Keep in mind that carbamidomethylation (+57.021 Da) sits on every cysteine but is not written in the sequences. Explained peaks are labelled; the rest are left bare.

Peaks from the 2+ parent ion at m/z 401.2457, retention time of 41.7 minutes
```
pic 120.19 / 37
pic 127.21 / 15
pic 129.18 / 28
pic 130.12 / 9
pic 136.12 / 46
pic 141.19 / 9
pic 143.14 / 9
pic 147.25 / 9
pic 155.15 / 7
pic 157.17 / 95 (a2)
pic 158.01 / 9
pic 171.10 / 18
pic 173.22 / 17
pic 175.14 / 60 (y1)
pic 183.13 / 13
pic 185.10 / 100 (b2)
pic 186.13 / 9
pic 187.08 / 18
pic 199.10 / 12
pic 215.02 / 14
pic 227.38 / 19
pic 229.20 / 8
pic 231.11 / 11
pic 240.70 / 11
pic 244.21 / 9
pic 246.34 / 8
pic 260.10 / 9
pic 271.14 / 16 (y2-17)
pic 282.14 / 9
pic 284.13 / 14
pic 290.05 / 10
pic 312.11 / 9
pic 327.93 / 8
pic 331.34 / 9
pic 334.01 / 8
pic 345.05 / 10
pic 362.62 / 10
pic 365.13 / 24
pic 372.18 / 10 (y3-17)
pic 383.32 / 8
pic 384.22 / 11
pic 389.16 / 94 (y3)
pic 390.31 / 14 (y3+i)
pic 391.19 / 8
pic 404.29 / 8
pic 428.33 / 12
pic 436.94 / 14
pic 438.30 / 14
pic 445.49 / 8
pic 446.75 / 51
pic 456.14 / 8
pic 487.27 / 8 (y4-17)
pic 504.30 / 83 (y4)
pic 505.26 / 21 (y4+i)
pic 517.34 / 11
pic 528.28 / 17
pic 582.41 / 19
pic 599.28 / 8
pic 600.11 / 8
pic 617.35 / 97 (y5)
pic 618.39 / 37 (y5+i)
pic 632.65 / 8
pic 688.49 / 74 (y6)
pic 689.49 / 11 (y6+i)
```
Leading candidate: LAIDTIR
ID confidence: high, 98%
Mods: none; Chemical formula: C35H64N10O11; Intensity explained: 52%; Cleavages seen: 5 of 6; From protein: Transketolase (tkt, A0AAX3WE77); Taxon: Methylorubrum extorquens; Precursor neutral mass: 800.477 Da; Residues the ladder does not order: T5-I6

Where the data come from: Sample species: Methylorubrum extorquens PA1. Conditions of this sample: strain: PA1; material: bacterial cells. The proteins were cleaved with trypsin. Spectra were recorded on Orbitrap Fusion using HCD fragmentation. Fragment masses are of low resolution, good to about 0.5 m/z.